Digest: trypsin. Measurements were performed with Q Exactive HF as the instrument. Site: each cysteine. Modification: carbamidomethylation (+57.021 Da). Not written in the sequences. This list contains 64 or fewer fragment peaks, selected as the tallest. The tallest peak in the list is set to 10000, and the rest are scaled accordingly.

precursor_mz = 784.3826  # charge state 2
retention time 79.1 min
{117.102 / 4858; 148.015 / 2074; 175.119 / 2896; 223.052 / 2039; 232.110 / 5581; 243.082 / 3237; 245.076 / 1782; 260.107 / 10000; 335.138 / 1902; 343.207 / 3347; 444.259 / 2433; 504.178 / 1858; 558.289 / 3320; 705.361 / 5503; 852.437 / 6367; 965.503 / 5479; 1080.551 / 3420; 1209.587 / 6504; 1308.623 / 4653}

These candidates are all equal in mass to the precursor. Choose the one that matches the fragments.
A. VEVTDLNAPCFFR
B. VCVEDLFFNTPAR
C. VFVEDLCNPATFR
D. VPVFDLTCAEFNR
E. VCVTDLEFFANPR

Best fit: B

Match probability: 99%
Fragment ions: 175.119 (y1), 343.207 (y3), 444.259 (y4), 558.289 (y5), 705.361 (y6), 852.437 (y7), 965.503 (y8), 1080.551 (y9), 1209.587 (y10), 260.107 (b2), 232.110 (a2), 245.076 (int(ED)), 504.178 (int(CVED))